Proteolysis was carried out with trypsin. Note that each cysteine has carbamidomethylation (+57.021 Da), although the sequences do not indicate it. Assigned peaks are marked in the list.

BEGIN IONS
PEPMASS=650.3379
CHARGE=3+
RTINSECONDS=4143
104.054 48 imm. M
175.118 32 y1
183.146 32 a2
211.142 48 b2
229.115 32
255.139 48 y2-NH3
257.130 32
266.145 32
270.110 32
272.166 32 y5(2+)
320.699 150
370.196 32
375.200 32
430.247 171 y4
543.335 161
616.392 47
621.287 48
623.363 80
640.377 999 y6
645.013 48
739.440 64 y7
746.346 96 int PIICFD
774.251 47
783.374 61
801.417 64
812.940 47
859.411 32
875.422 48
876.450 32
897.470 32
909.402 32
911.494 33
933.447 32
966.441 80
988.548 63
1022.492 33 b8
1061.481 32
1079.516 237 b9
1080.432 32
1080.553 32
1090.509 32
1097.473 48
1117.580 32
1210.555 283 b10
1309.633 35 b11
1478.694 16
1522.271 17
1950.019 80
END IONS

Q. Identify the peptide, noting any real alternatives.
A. LPIICFDYGMVPISAPR 99%

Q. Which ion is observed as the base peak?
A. The identity of the m/z 640.377 peak is y6: the last 6 residues (PISAPR), charge 1+.

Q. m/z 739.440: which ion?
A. The ion at m/z 739.440 is y7, corresponding to the last 7 residues (VPISAPR), charge 1+.

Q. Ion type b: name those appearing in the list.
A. b2, b8, b9, b10 and b11.